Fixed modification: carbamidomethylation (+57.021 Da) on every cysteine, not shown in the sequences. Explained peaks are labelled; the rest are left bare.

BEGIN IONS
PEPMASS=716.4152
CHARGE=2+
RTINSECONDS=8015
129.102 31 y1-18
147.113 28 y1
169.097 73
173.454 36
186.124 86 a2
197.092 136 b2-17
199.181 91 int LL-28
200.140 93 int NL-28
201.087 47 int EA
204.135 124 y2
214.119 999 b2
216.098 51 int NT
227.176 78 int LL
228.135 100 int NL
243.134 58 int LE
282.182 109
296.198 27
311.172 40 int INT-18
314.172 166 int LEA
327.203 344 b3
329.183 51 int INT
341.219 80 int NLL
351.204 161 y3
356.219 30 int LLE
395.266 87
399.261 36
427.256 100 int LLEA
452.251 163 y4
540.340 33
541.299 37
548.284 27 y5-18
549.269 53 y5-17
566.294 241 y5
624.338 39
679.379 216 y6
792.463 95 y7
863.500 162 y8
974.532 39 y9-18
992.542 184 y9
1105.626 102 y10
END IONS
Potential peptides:
1. VNLLEAIINTFGK, high, 99%
Mods: none | Elemental formula: C66H110N16O19 | Calculated monoisotopic mass: 1430.8133 Da | Precursor error: +1.8 ppm | Backbone bonds with an ion: 11 of 12 | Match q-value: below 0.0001 | Protein match: Uncharacterized protein (HMPREF0397_0071, D5RA36) | Position in protein: 248-260 | Taxon: Fusobacterium nucleatum | Residues the ladder does not order: V1-N2

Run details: This sample is of Fusobacterium nucleatum subsp. nucleatum ATCC 23726 origin. Proteins were digested with trypsin. Note that the data were acquired on Orbitrap Fusion with HCD fragmentation.